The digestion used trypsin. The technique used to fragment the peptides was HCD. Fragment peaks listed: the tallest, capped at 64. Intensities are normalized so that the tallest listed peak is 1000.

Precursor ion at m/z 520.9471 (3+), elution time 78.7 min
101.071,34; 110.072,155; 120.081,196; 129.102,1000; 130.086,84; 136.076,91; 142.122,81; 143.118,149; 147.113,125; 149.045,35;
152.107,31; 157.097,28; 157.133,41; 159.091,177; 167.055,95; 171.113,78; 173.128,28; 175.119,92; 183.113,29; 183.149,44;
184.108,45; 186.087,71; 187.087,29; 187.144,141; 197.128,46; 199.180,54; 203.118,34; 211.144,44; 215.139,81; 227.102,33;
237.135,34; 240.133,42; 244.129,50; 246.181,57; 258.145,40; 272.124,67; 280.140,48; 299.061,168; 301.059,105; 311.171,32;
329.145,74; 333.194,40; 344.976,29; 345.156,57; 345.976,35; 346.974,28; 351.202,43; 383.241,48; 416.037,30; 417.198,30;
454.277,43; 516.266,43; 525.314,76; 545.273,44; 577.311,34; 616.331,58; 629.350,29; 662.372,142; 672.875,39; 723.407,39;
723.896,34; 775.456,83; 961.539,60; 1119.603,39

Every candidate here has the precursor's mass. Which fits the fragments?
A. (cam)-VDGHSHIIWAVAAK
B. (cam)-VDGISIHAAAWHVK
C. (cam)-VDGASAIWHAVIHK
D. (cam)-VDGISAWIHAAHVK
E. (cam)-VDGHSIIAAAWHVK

D fits best.

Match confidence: 85%
Competing matches: VD(cam)GISAWIHAAHVK 5%
Interpreted peaks, taking the likeliest candidate:
imm(H)	110.07
a1	129.10
y1-NH3	130.09
int(GI-CO)	143.12
y1	147.11
b1	157.10
imm(W)	159.09
int(GI)	171.11
int(HV)	237.14
int(GIS-H2O)	240.13
a2	244.13
y2	246.18
int(GIS)	258.15
b2	272.12
int(HAA)	280.14
b3	329.15
int(SAW)	345.16
y3	383.24
int(HAAH)	417.20
y4	454.28
y5	525.31
b10-H2O(2+)	545.27
y6	662.37
y7	775.46
y8	961.54
y10	1119.60